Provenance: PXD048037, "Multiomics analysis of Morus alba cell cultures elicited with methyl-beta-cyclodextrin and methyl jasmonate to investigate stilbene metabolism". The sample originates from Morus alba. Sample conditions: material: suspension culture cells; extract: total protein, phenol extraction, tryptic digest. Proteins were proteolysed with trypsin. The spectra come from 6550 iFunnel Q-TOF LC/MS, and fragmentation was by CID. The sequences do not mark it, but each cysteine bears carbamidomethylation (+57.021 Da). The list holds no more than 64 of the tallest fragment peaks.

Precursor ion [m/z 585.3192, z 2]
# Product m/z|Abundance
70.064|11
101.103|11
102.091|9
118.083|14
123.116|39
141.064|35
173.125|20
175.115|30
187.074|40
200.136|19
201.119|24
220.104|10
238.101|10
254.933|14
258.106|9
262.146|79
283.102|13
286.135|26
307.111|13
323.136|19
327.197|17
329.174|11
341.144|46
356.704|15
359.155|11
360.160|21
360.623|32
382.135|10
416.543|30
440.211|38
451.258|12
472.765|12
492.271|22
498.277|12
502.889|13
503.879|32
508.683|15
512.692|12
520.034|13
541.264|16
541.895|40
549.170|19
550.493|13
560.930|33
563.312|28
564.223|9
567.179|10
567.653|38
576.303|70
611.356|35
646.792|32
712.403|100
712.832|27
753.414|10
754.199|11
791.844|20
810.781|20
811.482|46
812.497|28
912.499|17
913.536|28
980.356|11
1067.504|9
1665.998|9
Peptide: ADATVTIVHSR
Chance of being right: 0.99
Modifications: none
Explained intensity: 40%
Bond coverage: 8 of 10
Neutral mass: 1168.624 Da
Marked peaks:
175.115  y1
187.074  b2
258.106  b3
262.146  y2
341.144  b4-H2O
356.704  y6^2+
359.155  b4
440.211  b5-H2O
492.271  y9^2+
498.277  y4
541.264  b6-H2O
576.303  parent-H2O^2+
611.356  y5
712.403  y6
753.414  b8-H2O
811.482  y7
912.499  y8